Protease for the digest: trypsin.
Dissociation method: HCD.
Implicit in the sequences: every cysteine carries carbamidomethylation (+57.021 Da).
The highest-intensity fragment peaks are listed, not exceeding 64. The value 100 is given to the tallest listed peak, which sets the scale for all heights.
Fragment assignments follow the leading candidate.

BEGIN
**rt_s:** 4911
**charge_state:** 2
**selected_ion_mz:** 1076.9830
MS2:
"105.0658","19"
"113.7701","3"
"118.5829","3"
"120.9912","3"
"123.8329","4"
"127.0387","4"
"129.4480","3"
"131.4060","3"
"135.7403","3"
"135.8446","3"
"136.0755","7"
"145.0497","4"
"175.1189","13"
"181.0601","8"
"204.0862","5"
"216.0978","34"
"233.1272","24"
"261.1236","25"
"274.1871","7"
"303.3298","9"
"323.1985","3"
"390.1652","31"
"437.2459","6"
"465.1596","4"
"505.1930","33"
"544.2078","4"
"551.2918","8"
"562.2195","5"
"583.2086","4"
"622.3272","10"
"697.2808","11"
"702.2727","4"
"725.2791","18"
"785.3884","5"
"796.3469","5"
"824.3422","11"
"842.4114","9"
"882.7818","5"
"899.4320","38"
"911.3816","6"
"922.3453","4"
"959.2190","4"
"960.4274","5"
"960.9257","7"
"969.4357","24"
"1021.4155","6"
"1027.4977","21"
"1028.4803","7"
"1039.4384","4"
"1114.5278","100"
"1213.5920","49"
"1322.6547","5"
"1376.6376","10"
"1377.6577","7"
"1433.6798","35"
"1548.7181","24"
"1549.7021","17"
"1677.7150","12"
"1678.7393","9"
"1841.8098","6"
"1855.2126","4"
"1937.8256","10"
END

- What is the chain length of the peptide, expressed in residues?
  19 residues long.

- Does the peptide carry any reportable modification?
  Modifications to report: none.

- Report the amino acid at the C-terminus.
  R, arginine.

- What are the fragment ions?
  136.0755	imm(Y)
175.1189	y1
216.0978	b2
233.1272	int. PY-CO
261.1236	int. PY
274.1871	y2
390.1652	int. PYE
437.2459	y3
465.1596	int. YEDG
505.1930	int. PYED
551.2918	y4
622.3272	y5
702.2727	b6-H2O
725.2791	int. PYEDGY
785.3884	y6
842.4114	y7
899.4320	y8
922.3453	b8-H2O
960.4274	y17-H2O 2+
960.9257	y17-NH3 2+
969.4357	y17 2+
1021.4155	b9-H2O
1027.4977	y9
1039.4384	b9
1114.5278	y10
1213.5920	y11
1376.6376	y12
1433.6798	y13
1548.7181	y14

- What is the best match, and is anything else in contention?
  SQPYEDGYVSQGGYANYVR - 99%

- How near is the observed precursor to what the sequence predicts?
  The calculated m/z is 1076.9822, so the error is +0.8 ppm.

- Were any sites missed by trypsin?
  None were missed.